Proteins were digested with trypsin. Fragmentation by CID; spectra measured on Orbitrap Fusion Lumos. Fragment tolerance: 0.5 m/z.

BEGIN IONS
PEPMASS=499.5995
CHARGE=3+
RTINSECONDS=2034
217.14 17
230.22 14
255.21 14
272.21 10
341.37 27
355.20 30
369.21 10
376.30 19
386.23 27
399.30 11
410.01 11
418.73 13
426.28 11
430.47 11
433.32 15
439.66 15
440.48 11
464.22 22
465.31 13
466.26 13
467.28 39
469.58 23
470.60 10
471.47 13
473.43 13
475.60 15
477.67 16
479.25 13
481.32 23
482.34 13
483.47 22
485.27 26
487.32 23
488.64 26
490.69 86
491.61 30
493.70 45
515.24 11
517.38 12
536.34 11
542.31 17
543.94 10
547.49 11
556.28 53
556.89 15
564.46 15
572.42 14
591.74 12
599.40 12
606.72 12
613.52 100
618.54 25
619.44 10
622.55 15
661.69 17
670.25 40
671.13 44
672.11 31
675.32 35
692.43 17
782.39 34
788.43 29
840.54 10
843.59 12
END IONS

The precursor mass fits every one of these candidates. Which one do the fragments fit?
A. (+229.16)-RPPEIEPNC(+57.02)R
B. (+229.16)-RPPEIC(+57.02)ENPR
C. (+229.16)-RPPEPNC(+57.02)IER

Pick B, (+229.16)-RPPEIC(+57.02)ENPR. The number of matched b and y ions is 7 for A, 11 for B and 6 for C.

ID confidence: confident
Peak annotations: 613.52 -> b8++; 556.28 -> y9++ or b7++; 493.70 -> precursor-H2O+++; 675.32 -> y5; 355.20 -> b4++; 788.43 -> y6; 692.43 -> b4-NH3; 255.21 -> y2-NH3; 515.24 -> y4; 369.21 -> y3-NH3; 272.21 -> y2